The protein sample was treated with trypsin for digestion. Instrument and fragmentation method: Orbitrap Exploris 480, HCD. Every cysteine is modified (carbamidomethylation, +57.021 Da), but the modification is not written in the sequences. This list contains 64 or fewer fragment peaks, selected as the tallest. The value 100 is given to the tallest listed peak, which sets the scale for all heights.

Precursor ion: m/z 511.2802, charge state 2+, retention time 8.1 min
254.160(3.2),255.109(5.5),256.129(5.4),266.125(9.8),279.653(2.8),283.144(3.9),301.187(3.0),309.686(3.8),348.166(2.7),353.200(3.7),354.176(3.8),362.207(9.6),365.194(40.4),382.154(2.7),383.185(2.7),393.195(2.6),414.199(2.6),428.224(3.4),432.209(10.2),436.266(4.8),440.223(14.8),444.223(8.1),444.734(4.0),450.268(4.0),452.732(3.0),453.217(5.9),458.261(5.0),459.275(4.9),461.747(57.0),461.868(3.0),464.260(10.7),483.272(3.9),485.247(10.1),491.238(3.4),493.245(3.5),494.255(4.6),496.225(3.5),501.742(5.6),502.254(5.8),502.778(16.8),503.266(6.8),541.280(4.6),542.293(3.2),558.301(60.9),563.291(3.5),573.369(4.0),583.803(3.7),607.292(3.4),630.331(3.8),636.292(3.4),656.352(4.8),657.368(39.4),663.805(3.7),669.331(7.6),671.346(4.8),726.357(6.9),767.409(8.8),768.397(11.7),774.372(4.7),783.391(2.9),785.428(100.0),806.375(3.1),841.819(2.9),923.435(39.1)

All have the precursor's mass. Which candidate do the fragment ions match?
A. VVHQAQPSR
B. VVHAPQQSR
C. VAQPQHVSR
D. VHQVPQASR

Answer: D
Matched ions (b and y): 4 for A, 1 for B, 1 for C and 7 for D.

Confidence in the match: 0.98
Fragment assignments:
HQ internal 266.125
y5++ 279.653
b3-NH3 348.166
b3 365.194
a4 436.266
y4-NH3 444.223
y8++ 461.747
b4 464.260
y5 558.301
y6 657.368
y7-H2O 767.409
y7-NH3 768.397
y7 785.428